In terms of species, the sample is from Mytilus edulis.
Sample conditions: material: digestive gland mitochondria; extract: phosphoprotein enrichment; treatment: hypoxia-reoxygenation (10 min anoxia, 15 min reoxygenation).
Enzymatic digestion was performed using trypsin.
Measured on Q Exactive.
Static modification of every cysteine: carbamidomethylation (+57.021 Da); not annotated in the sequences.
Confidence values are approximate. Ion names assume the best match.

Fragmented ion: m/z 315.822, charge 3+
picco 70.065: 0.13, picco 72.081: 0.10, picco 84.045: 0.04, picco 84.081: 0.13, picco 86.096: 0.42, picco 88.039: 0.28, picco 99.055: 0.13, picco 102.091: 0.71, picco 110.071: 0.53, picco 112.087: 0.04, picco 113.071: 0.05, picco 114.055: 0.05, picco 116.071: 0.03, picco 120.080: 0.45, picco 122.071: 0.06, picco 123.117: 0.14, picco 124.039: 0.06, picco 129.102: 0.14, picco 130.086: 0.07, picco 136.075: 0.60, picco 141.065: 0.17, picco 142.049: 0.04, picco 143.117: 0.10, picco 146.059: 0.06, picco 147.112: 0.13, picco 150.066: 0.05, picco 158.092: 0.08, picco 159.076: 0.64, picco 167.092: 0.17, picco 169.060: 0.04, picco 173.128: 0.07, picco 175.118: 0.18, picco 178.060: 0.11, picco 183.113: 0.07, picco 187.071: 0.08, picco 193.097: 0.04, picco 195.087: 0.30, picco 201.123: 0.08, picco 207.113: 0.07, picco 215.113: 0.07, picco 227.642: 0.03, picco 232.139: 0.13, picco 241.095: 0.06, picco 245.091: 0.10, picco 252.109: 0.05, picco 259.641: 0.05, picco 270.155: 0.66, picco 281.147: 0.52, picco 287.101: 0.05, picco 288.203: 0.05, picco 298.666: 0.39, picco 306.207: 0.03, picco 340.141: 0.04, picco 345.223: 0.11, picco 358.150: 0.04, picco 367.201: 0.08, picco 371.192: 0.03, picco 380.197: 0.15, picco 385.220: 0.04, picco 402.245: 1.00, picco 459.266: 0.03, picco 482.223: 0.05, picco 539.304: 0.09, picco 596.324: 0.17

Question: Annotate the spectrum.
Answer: 175.118: y1, 232.139: y2, 345.223: y3, 402.245: y4, 539.304: y5, 270.155: y5(2+), 596.324: y6, 298.666: y6(2+), 380.197: y7(2+), 187.071: b2, 158.092: y1-NH3, 215.113: y2-NH3, 385.220: y4-NH3, 169.060: b2-H2O, 88.039: a1, 159.076: a2, 167.092: int. GH-CO, 195.087: int. GH, 252.109: int. GHG, 358.150: int. YGH, 86.096: L/I immonium, 110.071: H immonium, 112.087: R-NH3 immonium, 136.075: Y immonium

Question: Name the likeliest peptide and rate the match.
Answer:
1. DAYGHGIGR - secure

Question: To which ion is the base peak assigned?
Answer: m/z 402.245 is identified as y4, representing the last 4 residues (GIGR), charge 1+.

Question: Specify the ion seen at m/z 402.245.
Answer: Identity of m/z 402.245: y4 - the last 4 residues (GIGR), charge 1+.

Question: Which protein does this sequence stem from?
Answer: Failed axon connections-like protein (MEDL_21561, A0A8S3RD17), residues 183 to 191.

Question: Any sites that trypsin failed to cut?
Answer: Count: 0.